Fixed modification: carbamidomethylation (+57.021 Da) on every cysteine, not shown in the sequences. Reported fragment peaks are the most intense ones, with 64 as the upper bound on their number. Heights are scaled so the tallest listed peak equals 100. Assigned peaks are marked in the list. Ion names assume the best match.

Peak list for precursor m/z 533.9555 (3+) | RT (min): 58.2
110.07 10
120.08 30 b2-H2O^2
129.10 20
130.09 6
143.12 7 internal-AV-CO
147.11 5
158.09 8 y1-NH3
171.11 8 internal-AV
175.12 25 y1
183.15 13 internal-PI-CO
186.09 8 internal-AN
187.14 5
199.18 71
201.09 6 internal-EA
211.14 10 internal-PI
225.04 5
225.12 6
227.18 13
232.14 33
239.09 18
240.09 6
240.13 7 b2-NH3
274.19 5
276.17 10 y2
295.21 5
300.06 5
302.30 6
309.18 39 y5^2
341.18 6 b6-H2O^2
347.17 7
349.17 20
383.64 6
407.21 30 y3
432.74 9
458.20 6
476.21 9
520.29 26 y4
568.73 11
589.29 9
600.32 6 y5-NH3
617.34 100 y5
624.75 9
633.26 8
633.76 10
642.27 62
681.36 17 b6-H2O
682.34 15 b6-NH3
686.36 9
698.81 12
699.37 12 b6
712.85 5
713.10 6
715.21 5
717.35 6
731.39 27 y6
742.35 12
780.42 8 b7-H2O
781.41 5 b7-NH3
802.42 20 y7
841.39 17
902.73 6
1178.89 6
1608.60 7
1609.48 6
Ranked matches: {"QKELEAVANPIMTR": 0.99}
Mods: none
Formula: C68H118N20O22S
Calculated mass: 1598.8450 Da
Taxon: Phaffia rhodozyma

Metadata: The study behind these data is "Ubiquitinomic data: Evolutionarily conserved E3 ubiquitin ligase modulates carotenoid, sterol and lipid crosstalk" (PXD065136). The analysed material came from Phaffia rhodozyma. The study asks how the E3 ubiquitin ligase PTR1 regulates carotenoid, sterol and lipid metabolism in the astaxanthin-producing yeast Xanthophyllomyces dendrorhous. Ubiquitinated peptides from wild-type strain CBS 6938 cells were compared with those from a PTR1-disrupted mutant. Recorded for this sample: strain: CBS 6938; genotype: wild type; material: cells; time: 12 h culture; extract: K-ε-GG ubiquitin remnant peptide enrichment. Enzyme used for proteolysis: trypsin. Precursors were fragmented using HCD; instrument: Q Exactive HF-X.